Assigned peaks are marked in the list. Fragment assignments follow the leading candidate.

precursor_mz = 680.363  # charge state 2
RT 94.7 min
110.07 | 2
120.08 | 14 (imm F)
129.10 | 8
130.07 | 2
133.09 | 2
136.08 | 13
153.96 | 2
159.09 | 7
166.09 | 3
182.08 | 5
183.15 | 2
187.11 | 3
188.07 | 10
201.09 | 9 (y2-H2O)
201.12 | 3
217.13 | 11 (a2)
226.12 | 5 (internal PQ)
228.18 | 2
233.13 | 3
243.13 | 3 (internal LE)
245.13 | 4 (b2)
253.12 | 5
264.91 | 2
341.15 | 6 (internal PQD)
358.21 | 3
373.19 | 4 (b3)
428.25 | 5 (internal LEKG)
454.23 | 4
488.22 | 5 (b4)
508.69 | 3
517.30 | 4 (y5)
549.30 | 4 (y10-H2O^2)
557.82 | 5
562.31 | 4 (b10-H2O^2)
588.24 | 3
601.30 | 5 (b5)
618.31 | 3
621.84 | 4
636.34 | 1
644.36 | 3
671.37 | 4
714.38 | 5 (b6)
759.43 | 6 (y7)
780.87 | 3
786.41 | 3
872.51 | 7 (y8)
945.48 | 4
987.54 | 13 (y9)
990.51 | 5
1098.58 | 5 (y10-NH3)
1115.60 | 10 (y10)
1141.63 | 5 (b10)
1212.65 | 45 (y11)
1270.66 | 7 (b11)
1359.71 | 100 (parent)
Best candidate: FPQDLLEKGLEA
ID confidence: 99%
Modified residues: none
Formula: C62H98N14O20
Theoretical neutral mass: 1358.7082 Da
Explained intensity: 70%
From protein: Signal peptide peptidase (HM13, Q8TCT9)
Location: 244-255
Organism: Homo sapiens
Observed mass: 1358.711 Da
Residues whose order the peaks leave open: K8-L10

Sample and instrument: Sample species: Homo sapiens. Sample details: material: primary tumor tissue (colon); clinical group: colorectal adenocarcinoma; extract: HLA class I peptides (W6/32 immunoprecipitation). Digestion enzyme: none used. The instrument used was Orbitrap Ascend.